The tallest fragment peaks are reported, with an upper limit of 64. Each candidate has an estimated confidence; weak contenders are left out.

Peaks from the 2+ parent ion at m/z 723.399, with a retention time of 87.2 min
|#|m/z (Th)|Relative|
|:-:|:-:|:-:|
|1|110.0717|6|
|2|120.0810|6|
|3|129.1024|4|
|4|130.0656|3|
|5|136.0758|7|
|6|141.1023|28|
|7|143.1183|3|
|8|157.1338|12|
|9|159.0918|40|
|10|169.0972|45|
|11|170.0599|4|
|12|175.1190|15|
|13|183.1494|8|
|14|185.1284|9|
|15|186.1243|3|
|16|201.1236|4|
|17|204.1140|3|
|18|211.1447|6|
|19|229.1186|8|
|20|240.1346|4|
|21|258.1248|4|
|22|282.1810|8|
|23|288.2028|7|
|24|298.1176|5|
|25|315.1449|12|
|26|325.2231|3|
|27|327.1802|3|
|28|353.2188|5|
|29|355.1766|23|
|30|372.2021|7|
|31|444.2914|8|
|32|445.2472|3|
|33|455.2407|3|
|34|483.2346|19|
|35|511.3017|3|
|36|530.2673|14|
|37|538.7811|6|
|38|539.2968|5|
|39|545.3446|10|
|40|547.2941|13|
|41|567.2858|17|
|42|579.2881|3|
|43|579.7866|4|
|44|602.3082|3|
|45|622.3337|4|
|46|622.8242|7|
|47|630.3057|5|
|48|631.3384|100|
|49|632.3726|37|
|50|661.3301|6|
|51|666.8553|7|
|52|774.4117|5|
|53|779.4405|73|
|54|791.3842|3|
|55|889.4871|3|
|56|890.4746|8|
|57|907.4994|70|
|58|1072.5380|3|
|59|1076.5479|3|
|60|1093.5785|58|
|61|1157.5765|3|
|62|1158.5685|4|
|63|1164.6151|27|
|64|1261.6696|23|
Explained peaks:
175.1190	y1
288.2028	y2
444.2914	y4
545.3446	y5
632.3726	y6
779.4405	y7
907.4994	y8
1093.5785	y9
547.2941	y9++
1164.6151	y10
1261.6696	y11
631.3384	y11++
666.8553	y12++
185.1284	b2
282.1810	b3
353.2188	b4
539.2968	b5
889.4871	y8-H2O
890.4746	y8-NH3
445.2472	y8-H2O++
1076.5479	y9-NH3
538.7811	y9-NH3++
622.3337	y11-H2O++
622.8242	y11-NH3++
157.1338	a2
325.2231	a4
511.3017	a5
141.1023	int AP-CO
169.0972	int AP
240.1346	int APA
258.1248	int AW
315.1449	int WQ
355.1766	int PAW
483.2346	int PAWQ
630.3057	int PAWQF
120.0810	immonium F
159.0918	immonium W
Suggested sequence: LAPAWQFSTGVLR - very high
Modified residues: none | Calculated mass: 1444.7827 Da | Cleavages seen: 11 of 12 | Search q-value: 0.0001 | Stretches of unproven order: G10-V11

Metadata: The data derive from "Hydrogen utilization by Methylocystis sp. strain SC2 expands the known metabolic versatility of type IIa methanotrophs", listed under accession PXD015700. Source organism: Methylocystis hydrogenophila. Sample details: strain: SC2; material: cells. Protease used: trypsin. Analysis was carried out on Q Exactive.